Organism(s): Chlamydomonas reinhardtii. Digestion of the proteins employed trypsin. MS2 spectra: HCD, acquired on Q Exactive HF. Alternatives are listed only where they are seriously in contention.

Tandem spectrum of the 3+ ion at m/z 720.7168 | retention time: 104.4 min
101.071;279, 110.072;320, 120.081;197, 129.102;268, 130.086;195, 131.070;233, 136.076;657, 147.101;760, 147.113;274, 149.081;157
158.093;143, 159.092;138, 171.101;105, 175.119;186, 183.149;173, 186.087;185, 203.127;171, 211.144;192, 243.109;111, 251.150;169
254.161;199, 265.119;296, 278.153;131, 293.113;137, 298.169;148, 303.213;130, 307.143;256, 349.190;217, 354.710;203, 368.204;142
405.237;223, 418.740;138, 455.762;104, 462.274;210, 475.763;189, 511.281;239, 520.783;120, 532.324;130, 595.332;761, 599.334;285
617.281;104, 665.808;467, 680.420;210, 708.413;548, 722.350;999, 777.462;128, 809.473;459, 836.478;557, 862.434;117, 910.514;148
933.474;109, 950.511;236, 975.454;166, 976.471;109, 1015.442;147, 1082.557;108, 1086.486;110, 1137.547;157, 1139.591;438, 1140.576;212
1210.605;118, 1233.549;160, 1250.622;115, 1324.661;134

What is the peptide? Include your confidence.
RPNLNLQNAGGDTPLHLAMK, 0.99

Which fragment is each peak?
101.071 (imm Q); 110.072 (imm H); 129.102 (y1-H2O); 130.086 (y1-NH3); 147.113 (y1); 158.093 (internal NA-CO); 183.149 (internal PL-CO); 186.087 (internal NA); 211.144 (internal PL); 243.109 (internal QN); 251.150 (internal LH); 254.161 (b2); 278.153 (y2); 298.169 (b5++); 349.190 (y3); 354.710 (b6++); 368.204 (b3); 405.237 (y7++); 418.740 (b7++); 455.762 (y8++); 462.274 (y4); 475.763 (b8++); 511.281 (b9++); 532.324 (internal PLHLA); 595.332 (b5); 599.334 (y5); 680.420 (a6); 708.413 (b6); 809.473 (y7); 836.478 (b7); 910.514 (y8); 933.474 (b8-NH3); 950.511 (b8); 1082.557 (y10); 1139.591 (y11); 1210.605 (y12); 1250.622 (b12); 1324.661 (y13)

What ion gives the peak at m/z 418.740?
The peak at m/z 418.740 is assigned to b7++, which represents the first 7 residues (RPNLNLQ), charge 2+.

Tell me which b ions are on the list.
b2, b3, b5, b6, b7, b8, b9 and b12.